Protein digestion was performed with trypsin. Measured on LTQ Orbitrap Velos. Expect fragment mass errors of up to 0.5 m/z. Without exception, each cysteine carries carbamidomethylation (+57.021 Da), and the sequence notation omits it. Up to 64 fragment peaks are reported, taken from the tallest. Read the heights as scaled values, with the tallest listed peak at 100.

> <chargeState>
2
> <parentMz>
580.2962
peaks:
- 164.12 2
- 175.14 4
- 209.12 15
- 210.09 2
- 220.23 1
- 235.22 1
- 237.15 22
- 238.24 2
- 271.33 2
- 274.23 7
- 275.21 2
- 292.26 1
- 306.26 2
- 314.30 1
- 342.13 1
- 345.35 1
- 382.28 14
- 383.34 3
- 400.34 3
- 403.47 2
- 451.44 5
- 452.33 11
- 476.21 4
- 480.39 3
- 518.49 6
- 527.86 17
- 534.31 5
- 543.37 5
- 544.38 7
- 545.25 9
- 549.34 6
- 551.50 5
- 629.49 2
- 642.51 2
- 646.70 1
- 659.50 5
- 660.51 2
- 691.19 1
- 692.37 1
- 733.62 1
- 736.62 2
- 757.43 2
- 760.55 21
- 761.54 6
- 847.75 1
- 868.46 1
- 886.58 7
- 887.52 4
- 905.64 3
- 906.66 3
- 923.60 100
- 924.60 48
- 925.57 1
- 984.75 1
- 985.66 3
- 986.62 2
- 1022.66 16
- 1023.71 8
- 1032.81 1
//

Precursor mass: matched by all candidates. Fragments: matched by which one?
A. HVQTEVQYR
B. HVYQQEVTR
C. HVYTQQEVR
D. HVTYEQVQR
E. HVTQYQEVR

(C)

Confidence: confident
Fragment annotation: 175.14 is y1 | 274.23 is y2 | 403.47 is y3 | 659.50 is y5 | 760.55 is y6 | 923.60 is y7 | 1022.66 is y8 | 237.15 is b2 | 400.34 is b3 | 629.49 is b5 | 886.58 is b7 | 985.66 is b8 | 642.51 is y5-NH3 | 905.64 is y7-H2O | 382.28 is b3-H2O | 209.12 is a2 | 660.51 is y5 iso1 | 761.54 is y6 iso1 | 887.52 is b7 iso1 | 924.60 is y7 iso1 | 986.62 is b8 iso1 | 1023.71 is y8 iso1